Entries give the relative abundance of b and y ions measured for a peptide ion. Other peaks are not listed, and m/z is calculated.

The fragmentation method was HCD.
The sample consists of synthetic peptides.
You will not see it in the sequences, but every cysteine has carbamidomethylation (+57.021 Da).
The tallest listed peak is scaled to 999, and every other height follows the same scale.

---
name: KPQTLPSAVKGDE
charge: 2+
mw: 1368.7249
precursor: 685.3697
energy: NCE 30
mzs: [148.060, 226.155, 263.087, 320.109, 354.214, 401.701, 448.204, 455.261, 461.771, 525.819, 547.272, 554.330, 568.345, 611.843, 618.309, 621.322, 705.341, 752.430, 802.394, 823.467, 915.478, 922.536, 1016.526, 1050.631, 1144.584, 1241.637]
intensities: [103, 294, 44, 59, 132, 29, 999, 88, 15, 44, 162, 264, 529, 690, 59, 397, 44, 59, 617, 382, 88, 852, 118, 59, 59, 118]
ann: ["y1", "b2", "y2", "y3", "b3", "y8(2+)", "y4", "b4", "b9(2+)", "b10(2+)", "y5", "b11(2+)", "b5", "b12(2+)", "y6", "y12(2+)", "y7", "b7", "y8", "b8", "y9", "b9", "y10", "b10", "y11", "y12"]

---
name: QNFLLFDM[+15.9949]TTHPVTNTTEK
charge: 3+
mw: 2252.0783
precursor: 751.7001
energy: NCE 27
mzs: [147.113, 243.109, 276.155, 377.203, 390.177, 445.235, 478.251, 503.261, 513.764, 592.294, 614.812, 616.345, 688.330, 693.341, 745.843, 792.410, 819.377, 831.403, 875.919, 889.463, 932.461, 989.472, 1005.996, 1026.521, 1063.017, 1127.569, 1228.617]
intensities: [70, 160, 30, 20, 180, 30, 20, 40, 30, 20, 20, 20, 140, 60, 280, 10, 999, 10, 859, 320, 370, 60, 240, 70, 40, 20, 20]
ann: ["y1", "b2", "y2", "y3", "b3", "y8(2+)", "y4", "b4", "y9(2+)", "y5", "y11(2+)", "b5", "y12(2+)", "y6", "y13(2+)", "y7", "y14(2+)", "b14(2+)", "y15(2+)", "y8", "y16(2+)", "b17(2+)", "y17(2+)", "y9", "y18(2+)", "y10", "y11"]

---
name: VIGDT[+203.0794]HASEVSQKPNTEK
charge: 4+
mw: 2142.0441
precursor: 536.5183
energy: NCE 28
mzs: [147.113, 213.160, 270.181, 276.155, 358.701, 377.203, 466.246, 491.246, 515.780, 519.258, 586.955, 588.299, 623.817, 644.304, 659.336, 681.999, 716.394, 727.865, 778.384, 844.452, 931.484, 1030.553, 1159.595, 1246.627, 1317.664]
intensities: [140, 839, 30, 30, 30, 40, 70, 40, 180, 230, 130, 999, 140, 949, 290, 330, 230, 360, 809, 110, 380, 140, 90, 230, 210]
ann: ["y1", "b2", "b3", "y2", "y6(2+)", "y3", "y8(2+)", "y4", "y9(2+)", "b13(3+)", "y14(3+)", "y5", "y11(2+)", "y16(3+)", "y12(2+)", "y17(3+)", "y6", "y13(2+)", "b13(2+)", "y7", "y8", "y9", "y10", "y11", "y12"]

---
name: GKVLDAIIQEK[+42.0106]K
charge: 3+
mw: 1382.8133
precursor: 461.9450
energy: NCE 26
mzs: [147.113, 186.124, 285.192, 287.663, 292.674, 317.218, 344.205, 349.216, 398.276, 400.747, 446.261, 513.303, 574.320, 584.340, 687.404, 697.424, 800.488, 810.508]
intensities: [60, 70, 30, 50, 40, 250, 340, 20, 70, 20, 340, 130, 999, 849, 939, 999, 40, 80]
ann: ["y1", "b2", "b3", "y4(2+)", "b6(2+)", "y2", "y5(2+)", "b7(2+)", "b4", "y6(2+)", "y3", "b5", "y4", "b6", "y5", "b7", "y6", "b8"]

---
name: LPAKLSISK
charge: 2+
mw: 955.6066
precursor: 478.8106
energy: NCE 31
mzs: [147.113, 211.144, 234.145, 282.181, 338.224, 347.229, 373.742, 410.276, 422.269, 434.261, 523.360, 547.345, 610.392, 675.440, 723.476, 746.477, 810.508, 843.530]
intensities: [60, 50, 90, 20, 10, 10, 40, 40, 999, 60, 10, 100, 50, 140, 10, 270, 20, 190]
ann: ["y1", "b2", "y2", "b3", "y6(2+)", "y3", "y7(2+)", "b4", "y8(2+)", "y4", "b5", "y5", "b6", "y6", "b7", "y7", "b8", "y8"]

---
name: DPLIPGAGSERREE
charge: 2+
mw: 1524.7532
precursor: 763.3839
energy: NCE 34
mzs: [213.087, 326.171, 433.204, 439.255, 544.260, 589.305, 600.802, 657.344, 705.870, 1087.513]
intensities: [60, 210, 10, 20, 190, 40, 50, 20, 999, 150]
ann: ["b2", "b3", "y3", "b4", "y10(2+)", "y4", "y11(2+)", "y12(2+)", "y13(2+)", "y10"]